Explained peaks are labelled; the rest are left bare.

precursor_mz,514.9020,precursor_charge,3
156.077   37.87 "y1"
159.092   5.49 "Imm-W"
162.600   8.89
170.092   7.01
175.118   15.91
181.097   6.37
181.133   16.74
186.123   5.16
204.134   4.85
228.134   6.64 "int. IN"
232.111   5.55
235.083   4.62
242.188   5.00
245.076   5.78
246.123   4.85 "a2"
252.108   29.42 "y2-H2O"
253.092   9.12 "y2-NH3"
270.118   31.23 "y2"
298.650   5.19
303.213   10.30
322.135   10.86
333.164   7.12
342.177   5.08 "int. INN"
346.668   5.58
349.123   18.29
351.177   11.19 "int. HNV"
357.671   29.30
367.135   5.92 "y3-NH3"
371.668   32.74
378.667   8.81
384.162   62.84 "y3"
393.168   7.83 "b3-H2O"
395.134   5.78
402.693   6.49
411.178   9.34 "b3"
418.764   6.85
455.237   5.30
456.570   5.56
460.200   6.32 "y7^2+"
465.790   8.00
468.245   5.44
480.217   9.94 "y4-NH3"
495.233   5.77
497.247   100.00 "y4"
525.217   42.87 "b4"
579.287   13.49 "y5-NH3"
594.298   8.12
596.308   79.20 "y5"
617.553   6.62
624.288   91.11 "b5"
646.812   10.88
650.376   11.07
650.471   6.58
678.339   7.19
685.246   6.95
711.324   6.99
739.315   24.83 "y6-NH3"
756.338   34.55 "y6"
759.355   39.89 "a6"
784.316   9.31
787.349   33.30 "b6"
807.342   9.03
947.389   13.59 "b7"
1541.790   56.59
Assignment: SWHNVYC[Carbamidomethyl]VINNH 99%
Mods: carbamidomethylation on C7
Chemical formula: C68H95N21O19S
Calculated mass: 1541.6834 Da
Bond coverage: 9 of 11
From protein: Spectrin beta chain (LOC113055388, A0A6P6L1Q3)
Protein positions: 2203-2214
Termini: one end was not made by the enzyme
Order not fixed by the main ion series: S1-H3

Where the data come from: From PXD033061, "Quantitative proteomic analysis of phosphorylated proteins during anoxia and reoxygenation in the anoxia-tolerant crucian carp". Origin (species): Carassius carassius. Recorded for this sample: material: brain; extract: phosphopeptides (TiO2 enrichment). The proteins were cleaved with trypsin. The experiment used Q Exactive as its mass spectrometer.